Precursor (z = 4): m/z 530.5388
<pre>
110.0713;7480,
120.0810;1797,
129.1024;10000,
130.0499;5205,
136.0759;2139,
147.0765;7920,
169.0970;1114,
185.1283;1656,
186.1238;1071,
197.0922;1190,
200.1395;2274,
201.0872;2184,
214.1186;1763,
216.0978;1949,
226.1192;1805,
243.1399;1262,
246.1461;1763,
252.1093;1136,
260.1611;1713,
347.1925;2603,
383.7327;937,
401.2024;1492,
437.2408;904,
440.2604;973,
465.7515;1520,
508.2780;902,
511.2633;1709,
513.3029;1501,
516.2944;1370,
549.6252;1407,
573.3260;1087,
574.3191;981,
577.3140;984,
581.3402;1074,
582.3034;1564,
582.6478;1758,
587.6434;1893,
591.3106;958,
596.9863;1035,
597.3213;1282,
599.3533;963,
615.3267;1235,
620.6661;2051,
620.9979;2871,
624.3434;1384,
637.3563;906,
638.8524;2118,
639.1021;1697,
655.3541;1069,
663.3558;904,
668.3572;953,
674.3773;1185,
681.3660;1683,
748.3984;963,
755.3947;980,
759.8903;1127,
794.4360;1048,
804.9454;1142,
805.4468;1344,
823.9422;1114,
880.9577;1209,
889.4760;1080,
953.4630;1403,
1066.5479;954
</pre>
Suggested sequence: VNKTTHLIAKEEMIHNLQ 99%
Elemental formula: C92H155N27O28S
Bonds covered: 10 of 17
Source protein: 26S proteasome non-ATPase regulatory subunit 12 (PSMD12, O00232)
Position in protein: 439-456
Protein's organism: Homo sapiens
Measured neutral mass: 2118.126 Da
Order not shown by the fragments: V1-N2, T4-H6, I8-E12
Peak labels:
110.0713	imm H
130.0499	y1-NH3
147.0765	y1
186.1238	a2
197.0922	b2-NH3
214.1186	b2
260.1611	y2
511.2633	y4
582.6478	b15+++
620.6661	b16+++
620.9979	b16+++ iso1
624.3434	y5
663.3558	y11++
674.3773	b12-NH3++
681.3660	b6
748.3984	b13++
755.3947	y6
794.4360	b7
804.9454	b14++
805.4468	b14++ iso1
880.9577	y15-NH3++
889.4760	y15++

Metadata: The study's record names Escherichia coli and Homo sapiens. Sample conditions: strain: A549; material: cells. Enzyme field: none; sample not digested. Spectra from Orbitrap Exploris 480, fragmentation method HCD.